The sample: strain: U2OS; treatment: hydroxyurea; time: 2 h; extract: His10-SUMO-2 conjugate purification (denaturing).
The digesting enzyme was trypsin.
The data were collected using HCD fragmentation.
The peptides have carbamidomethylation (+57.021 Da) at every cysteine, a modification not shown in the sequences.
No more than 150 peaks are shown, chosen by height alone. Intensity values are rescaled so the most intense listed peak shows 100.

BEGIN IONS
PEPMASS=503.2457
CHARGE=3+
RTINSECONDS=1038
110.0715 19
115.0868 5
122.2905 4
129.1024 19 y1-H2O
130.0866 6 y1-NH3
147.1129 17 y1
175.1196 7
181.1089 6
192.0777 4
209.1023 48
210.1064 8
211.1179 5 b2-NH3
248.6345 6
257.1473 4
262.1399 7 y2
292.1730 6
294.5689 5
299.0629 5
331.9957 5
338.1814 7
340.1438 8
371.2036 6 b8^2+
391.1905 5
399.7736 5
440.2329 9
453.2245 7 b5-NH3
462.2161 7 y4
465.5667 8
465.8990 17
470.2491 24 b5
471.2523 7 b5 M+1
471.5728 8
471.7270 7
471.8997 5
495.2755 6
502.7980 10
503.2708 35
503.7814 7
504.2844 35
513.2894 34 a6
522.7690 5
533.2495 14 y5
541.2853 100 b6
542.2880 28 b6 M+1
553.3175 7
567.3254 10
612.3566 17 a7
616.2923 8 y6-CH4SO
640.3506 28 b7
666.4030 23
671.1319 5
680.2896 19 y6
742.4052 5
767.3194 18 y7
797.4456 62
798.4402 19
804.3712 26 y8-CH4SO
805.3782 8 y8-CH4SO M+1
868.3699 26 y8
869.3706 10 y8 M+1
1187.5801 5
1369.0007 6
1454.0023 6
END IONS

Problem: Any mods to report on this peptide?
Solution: Yes, the peptide has oxidation on M10.

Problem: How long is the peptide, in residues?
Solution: 15 residues long.

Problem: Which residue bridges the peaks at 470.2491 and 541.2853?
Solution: Here the gap is 71.0362, a match for alanine (A) with its residue mass of 71.0371.

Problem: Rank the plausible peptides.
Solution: ARGGQAVTSM(+15.99)AAEDK
Confidence: high, 99%

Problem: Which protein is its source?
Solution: Zinc finger protein 646 (ZNF646, O15015), residues 1659 to 1673.